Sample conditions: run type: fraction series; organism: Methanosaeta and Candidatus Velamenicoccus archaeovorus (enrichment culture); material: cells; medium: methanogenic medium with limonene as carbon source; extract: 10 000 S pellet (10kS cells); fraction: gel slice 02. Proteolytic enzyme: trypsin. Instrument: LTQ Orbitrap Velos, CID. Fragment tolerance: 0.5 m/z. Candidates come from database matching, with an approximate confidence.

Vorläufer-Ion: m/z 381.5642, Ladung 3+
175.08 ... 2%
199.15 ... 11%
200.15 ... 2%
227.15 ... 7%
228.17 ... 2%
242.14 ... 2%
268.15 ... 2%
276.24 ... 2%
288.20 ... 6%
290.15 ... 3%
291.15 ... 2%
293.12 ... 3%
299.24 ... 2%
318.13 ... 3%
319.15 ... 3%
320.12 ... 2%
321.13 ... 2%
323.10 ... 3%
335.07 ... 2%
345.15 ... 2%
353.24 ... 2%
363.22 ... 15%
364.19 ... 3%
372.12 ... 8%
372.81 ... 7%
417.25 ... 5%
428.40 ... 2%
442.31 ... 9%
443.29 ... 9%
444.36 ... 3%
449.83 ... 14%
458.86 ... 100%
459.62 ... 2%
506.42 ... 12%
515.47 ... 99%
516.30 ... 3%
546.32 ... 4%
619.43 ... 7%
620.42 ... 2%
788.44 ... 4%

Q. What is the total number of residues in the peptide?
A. It contains 9 residues.

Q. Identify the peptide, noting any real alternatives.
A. {"LLKIEEELR": 0.99}

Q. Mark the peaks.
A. 199.15 -> a2, 227.15 -> b2, 288.20 -> y2, 290.15 -> b5-H2O^2, 417.25 -> y3, 449.83 -> y7-H2O^2, 458.86 -> y7^2, 506.42 -> y8-H2O^2, 515.47 -> y8^2, 546.32 -> y4, 788.44 -> y6

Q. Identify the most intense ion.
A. m/z: 458.86 | Ion: y7^2 | Description: the last 7 residues (KIEEELR), charge 2+

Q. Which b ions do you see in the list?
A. b2.

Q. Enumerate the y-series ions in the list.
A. y2, y3, y4, y6, y7 and y8.